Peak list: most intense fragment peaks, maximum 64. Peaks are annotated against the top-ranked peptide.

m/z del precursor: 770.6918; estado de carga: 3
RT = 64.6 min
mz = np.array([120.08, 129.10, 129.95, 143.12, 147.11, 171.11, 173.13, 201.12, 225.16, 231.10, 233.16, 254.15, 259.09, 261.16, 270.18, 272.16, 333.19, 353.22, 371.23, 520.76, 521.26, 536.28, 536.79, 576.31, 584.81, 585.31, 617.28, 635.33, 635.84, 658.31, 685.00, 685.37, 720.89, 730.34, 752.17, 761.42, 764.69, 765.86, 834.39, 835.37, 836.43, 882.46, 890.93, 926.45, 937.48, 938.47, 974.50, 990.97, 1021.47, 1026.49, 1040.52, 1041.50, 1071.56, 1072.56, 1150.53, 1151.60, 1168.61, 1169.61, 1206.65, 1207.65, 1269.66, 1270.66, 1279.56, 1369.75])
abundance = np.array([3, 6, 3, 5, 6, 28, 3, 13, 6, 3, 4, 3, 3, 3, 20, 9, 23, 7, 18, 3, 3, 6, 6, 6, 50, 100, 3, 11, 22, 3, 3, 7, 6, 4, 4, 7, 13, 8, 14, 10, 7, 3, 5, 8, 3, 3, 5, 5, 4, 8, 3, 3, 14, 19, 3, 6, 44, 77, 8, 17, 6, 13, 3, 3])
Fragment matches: 231.10 = a2, 259.09 = b2, 658.31 = y6, 730.34 = y12++, 764.69 = p-H2O+++, 765.86 = y13++, 834.39 = y14++, 890.93 = y15++, 926.45 = y16++, 990.97 = y17++, 1026.49 = y18++
Putative peptide: EEAEALHAWERGSWPEGAER (90%)
Modifications: none
Taxon: Mus musculus
Neutral mass: 2309.054 Da

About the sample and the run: The sample was obtained from Mus musculus. The sample: strain: C57BL/10J; extract: SDS lysate, MED FASP LysC and trypsin digest. Proteins were digested with trypsin. Acquired on Q Exactive HF with HCD.